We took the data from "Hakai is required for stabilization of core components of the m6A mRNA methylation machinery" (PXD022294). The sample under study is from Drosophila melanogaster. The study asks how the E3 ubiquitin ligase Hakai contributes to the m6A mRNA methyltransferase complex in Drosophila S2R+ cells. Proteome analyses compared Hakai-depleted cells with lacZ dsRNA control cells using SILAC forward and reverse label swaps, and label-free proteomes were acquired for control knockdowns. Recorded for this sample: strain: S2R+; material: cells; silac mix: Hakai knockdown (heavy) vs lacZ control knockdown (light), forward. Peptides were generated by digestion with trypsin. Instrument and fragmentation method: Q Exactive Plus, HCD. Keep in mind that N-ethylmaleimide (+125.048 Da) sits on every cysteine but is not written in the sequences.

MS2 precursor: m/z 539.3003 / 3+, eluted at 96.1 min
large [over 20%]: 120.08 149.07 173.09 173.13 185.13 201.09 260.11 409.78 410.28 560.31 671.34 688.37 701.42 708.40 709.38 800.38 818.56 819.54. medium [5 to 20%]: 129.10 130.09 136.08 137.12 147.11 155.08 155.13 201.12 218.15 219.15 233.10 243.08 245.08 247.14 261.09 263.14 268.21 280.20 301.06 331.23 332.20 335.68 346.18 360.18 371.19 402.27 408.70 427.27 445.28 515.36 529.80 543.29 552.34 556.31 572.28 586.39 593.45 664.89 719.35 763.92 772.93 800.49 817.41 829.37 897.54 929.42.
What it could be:
- AESQRFPVDALALAK, 99%
Modifications: none; Formula: C72H118N20O22; Cleavages seen: 13 of 14; Source protein: RNA-directed DNA polymerase (ORF, Q94885); Position in protein: 170-184; Measured neutral mass: 1614.879 Da
Peak identities: immonium F at 120.08, y(1)-H2O+ at 129.10, y(1)-NH3+ at 130.09, y(1)+ at 147.11, a(2)+ at 173.09, b(2)+ at 201.09, y(2)-NH3+ at 201.12, y(2)+ at 218.15, y(3)+ at 331.23, b(6)++ at 360.18, internal-DALA at 371.19, y(4)+ at 402.27, b(7)++ at 408.70, y(5)+ at 515.36, b(5)+ at 572.28, y(6)+ at 586.39, y(12)++ at 664.89, y(7)+ at 701.42, y(13)++ at 708.40, b(6)+ at 719.35, y(14)-H2O++ at 763.92, y(14)++ at 772.93, y(8)+ at 800.49, y(9)+ at 897.54